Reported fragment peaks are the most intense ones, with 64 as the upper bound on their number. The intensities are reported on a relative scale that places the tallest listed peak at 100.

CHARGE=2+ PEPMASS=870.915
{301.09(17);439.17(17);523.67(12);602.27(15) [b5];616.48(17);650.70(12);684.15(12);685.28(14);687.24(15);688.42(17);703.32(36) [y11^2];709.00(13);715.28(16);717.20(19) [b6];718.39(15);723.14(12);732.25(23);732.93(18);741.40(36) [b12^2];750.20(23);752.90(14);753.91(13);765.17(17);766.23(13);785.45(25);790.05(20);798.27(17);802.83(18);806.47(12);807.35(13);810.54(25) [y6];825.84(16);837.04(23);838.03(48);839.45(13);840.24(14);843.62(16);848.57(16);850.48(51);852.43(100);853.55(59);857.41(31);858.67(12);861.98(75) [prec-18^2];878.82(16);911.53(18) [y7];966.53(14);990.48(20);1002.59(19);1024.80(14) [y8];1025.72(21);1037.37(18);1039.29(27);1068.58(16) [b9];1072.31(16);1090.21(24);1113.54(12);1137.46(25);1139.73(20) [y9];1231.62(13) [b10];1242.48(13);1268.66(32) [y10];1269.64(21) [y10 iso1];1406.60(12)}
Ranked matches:
#1 ATYHEDITHYSYIK - very high
Modified residues: none; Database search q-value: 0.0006; Neutral mass: 1739.815 Da

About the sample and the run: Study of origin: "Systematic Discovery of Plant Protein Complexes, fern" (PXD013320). Sample: Ceratopteris richardii. Sample details: run type: fraction series; material: frond extract; extract: native extract, size exclusion chromatography. Enzyme used for proteolysis: trypsin. The peptides were measured on Orbitrap Fusion. Fragment masses are of low resolution, good to about 0.5 m/z.